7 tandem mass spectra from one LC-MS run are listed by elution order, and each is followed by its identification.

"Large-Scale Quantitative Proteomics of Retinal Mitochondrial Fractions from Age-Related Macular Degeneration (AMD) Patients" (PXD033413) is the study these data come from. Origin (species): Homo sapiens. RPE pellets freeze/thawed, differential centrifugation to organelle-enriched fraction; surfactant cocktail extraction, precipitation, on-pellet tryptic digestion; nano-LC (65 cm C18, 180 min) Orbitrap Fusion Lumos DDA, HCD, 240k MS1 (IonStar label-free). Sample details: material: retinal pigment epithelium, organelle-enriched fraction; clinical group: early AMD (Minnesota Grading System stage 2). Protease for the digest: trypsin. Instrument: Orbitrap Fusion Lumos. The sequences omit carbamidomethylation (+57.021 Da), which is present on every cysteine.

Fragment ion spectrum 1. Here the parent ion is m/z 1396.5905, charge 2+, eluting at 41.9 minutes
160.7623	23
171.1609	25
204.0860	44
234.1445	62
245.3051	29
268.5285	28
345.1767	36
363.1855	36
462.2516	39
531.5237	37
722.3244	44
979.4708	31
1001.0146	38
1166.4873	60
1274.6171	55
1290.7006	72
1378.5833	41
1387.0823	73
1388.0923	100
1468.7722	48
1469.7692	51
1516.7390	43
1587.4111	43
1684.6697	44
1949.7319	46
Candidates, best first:
#1 ETQTPLATHQSEEDEEDEEMVESK picked at isotope +1 - good
PTMs: none
Chemical formula: C112H175N29O52S
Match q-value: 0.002
Neutral mass: 2791.166 Da (M+1 peak)
What each peak is:
p-18^2+ 1387.0823
y2 234.1445
y20^2+ 1166.4873
y16 1949.7319
y6 722.3244
y14 1684.6697
y4 462.2516
y3-18 345.1767
y3 363.1855
b9 979.4708

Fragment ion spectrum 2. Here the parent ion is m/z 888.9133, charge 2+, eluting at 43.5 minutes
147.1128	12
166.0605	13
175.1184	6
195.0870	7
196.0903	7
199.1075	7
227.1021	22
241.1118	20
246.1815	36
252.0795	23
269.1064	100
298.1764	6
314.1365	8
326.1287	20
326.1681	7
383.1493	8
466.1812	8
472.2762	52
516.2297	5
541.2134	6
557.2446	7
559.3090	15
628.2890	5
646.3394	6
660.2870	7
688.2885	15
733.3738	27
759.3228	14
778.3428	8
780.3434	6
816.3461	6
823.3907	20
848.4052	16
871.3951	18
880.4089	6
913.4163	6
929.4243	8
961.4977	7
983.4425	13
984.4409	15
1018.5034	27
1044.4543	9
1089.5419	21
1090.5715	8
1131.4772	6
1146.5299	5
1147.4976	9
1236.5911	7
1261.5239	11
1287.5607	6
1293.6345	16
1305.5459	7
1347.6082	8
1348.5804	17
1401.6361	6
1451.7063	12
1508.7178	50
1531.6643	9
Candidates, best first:
#1 MHGGTGFAGIDSSSPEVK - firm
PTMs: none
Chemical formula: C75H117N21O27S
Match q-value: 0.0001
Neutral mass: 1775.812 Da
What each peak is:
b2 269.1064
y4 472.2762
y16 1508.7178
y2 246.1815
y7 733.3738
y10 1018.5034
PE internal 227.1021
y11 1089.5419
y17^2+ 823.3907
a2 241.1118
b3 326.1287
y8 848.4052
y13 1293.6345
b7 688.2885
y5 559.3090
b8 759.3228
y15 1451.7063
y1 147.1128
b11 1044.4543
b16 1531.6643
SPE internal 314.1365
b10 929.4243
b4 383.1493
b5-18 466.1812
b14 1305.5459
PEV internal 326.1681
b12-18^2+ 557.2446
HG internal 195.0870
PE-28 internal 199.1075
y9 961.4977
a7 660.2870
b14-18 1287.5607
y6 646.3394
b9 816.3461
b6 541.2134
p-17^2+ 880.4089
b12 1131.4772

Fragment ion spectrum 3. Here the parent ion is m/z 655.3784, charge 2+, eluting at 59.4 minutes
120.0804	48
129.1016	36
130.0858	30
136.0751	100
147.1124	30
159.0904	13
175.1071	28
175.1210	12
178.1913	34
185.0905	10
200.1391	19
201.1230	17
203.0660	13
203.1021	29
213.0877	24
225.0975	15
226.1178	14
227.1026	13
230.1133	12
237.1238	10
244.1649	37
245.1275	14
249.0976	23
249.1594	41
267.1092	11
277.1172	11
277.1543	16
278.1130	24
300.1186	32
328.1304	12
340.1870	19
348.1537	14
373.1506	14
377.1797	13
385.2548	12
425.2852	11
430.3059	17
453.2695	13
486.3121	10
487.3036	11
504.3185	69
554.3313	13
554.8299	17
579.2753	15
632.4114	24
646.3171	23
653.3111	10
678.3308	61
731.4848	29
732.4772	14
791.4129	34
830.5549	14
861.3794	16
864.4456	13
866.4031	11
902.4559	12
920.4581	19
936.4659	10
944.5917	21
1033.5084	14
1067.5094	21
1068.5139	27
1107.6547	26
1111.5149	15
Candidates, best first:
#1 TTYNVVKPFLK - firm
PTMs: none
Chemical formula: C63H100N14O16
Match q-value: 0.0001
Neutral mass: 1308.742 Da
What each peak is:
imm. Y 136.0751
y4 504.3185
imm. F 120.0804
y1-18 129.1016
y1-17 130.0858
y1 147.1124
y6 731.4848
b2 203.1021
a2 175.1071
y9 1107.6547
y5 632.4114
y8 944.5917
y9^2+ 13C 554.8299
b5 579.2753
y7 830.5549
b3-18 348.1537
y9^2+ 554.3313
YNV internal 377.1797
b2-18 185.0905

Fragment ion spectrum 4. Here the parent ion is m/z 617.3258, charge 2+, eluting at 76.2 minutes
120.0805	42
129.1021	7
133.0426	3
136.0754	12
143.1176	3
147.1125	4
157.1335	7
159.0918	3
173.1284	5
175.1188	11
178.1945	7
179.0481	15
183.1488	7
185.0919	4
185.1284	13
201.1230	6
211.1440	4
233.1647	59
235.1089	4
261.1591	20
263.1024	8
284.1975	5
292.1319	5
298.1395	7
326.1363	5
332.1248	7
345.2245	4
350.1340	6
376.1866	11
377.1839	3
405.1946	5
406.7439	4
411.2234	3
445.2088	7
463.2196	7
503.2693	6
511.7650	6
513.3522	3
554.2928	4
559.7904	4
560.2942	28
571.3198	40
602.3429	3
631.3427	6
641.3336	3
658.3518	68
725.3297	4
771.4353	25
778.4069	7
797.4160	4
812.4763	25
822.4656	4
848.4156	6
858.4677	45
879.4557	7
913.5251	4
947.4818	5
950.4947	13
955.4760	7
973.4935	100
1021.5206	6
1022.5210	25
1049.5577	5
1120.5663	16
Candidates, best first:
#1 LFDSLSPEAVR - firm
PTMs: none
Chemical formula: C55H88N14O18
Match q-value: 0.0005
Neutral mass: 1232.637 Da
What each peak is:
y9 973.4935
y6 658.3518
a2 233.1647
y8 858.4677
imm. F 120.0805
y5 571.3198
y7 771.4353
b2 261.1591
y10 1120.5663
b3 376.1866
y1 175.1188
FD internal 263.1024
b4-18 445.2088
b4 463.2196
PEA internal 298.1395
y9-18 955.4760
FDS-18 internal 332.1248
SL internal 201.1230
FDS internal 350.1340
SL-28 internal 173.1284
y3 345.2245
y5-17 554.2928
FD-28 internal 235.1089
SP internal 185.0919

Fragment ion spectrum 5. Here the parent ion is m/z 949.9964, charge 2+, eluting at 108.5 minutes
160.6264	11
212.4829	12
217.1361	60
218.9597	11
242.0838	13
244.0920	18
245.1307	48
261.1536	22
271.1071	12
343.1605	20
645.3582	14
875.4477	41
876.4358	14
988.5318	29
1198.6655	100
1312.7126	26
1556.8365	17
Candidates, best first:
#1 MLVNENPLLTEEAALNK - good
PTMs: none
Chemical formula: C82H139N21O28S
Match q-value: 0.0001
Neutral mass: 1897.978 Da
What each peak is:
y11 1198.6655
a2 217.1361
b2 245.1307
y8 875.4477
y9 988.5318
y12 1312.7126
y2 261.1536
VNE internal 343.1605
NE internal 244.0920
y6 645.3582

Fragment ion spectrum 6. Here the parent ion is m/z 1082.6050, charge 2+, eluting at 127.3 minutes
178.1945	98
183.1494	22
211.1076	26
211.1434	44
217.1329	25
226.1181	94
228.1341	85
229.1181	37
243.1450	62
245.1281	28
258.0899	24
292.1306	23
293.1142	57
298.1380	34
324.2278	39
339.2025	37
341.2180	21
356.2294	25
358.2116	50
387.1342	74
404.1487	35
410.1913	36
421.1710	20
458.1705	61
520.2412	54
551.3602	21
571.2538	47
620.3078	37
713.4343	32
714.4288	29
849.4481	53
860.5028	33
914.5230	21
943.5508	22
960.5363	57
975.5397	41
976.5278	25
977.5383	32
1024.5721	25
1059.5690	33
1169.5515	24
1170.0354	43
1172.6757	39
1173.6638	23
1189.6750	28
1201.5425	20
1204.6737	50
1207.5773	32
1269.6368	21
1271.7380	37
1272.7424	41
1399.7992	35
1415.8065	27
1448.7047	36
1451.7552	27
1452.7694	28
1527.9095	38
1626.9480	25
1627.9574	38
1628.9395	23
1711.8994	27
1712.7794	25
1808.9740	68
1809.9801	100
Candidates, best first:
#1 LNKPFLFDTKPLIVQYEV - firm
PTMs: none
Chemical formula: C105H162N22O27
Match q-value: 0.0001
Neutral mass: 2163.195 Da
What each peak is:
y15 13C 1809.9801
b2 228.1341
y15 1808.9740
y8 960.5363
y4-18 520.2412
b10 1204.6737
PFL internal 358.2116
b8 975.5397
PLI internal 324.2278
y10-17 1172.6757
b13 1527.9095
b14 13C 1627.9574
y2-18 229.1181
b3-17 339.2025
PFLFD internal 620.3078
y3 410.1913
b9-17 1059.5690
b7 860.5028
b6 713.4343
y10 1189.6750
y12 13C 1452.7694
y14 1711.8994
y12 1451.7552
b2-17 211.1076
b3 356.2294
b14 1626.9480
IVQ internal 341.2180
QYE internal 421.1710

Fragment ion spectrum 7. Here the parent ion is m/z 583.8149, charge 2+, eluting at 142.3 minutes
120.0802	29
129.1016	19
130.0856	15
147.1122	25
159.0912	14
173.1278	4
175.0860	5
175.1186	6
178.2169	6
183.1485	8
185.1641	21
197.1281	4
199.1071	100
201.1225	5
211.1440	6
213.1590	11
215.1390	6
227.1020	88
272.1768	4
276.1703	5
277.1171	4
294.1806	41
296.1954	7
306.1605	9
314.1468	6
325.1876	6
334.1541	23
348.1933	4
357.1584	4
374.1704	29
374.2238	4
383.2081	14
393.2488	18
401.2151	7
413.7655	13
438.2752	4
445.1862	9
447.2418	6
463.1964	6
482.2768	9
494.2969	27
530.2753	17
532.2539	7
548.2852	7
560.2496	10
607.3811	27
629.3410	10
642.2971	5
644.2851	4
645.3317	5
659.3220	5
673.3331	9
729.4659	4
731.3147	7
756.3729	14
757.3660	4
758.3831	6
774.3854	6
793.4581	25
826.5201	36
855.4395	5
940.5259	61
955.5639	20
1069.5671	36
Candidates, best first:
#1 PEFWLTVFK - firm
PTMs: none
Chemical formula: C60H83N11O13
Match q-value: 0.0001
Neutral mass: 1165.615 Da
What each peak is:
a2 199.1071
b2 227.1020
y7 940.5259
y2 294.1806
y8 1069.5671
b3 374.1704
imm. F 120.0802
y4 494.2969
y5 607.3811
y1 147.1122
y6 793.4581
FW internal 334.1541
y1-18 129.1016
y3 393.2488
y1-17 130.0856
b6-18 756.3729
imm. W 159.0912
WLT-18 internal 383.2081
b4 560.2496
EFW-18 internal 445.1862
b5 673.3331
FW-28 internal 306.1605
WLT internal 401.2151
FWLT internal 548.2852
a4 532.2539
EFW internal 463.1964
FWL internal 447.2418
b6 774.3854
LT internal 215.1390
y2-18 276.1703
b7-18 855.4395
TV internal 201.1225
EF internal 277.1171
TVF internal 348.1933
TV-28 internal 173.1278
LT-18 internal 197.1281